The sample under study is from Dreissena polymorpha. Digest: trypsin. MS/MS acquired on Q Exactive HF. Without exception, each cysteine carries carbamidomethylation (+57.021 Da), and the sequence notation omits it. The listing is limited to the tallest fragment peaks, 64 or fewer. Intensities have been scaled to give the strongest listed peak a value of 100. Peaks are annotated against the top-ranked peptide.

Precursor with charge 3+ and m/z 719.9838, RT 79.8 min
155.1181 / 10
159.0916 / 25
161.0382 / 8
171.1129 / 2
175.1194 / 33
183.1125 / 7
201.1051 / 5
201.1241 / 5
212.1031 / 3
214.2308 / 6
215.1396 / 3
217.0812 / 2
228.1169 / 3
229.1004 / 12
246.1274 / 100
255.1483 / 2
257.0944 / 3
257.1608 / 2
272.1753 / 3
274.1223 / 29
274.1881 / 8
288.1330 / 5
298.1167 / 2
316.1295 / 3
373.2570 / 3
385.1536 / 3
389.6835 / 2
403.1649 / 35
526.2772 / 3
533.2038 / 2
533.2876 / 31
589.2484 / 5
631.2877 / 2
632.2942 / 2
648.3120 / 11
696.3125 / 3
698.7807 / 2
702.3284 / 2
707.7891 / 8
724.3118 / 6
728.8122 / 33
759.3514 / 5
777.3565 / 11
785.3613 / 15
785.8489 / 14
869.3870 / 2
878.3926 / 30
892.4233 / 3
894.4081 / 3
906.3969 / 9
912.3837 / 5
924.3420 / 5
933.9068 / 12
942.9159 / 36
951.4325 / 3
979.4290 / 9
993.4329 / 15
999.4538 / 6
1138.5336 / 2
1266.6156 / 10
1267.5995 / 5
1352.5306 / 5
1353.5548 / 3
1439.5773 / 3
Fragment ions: no ion series assigned
Candidate peptides: unidentified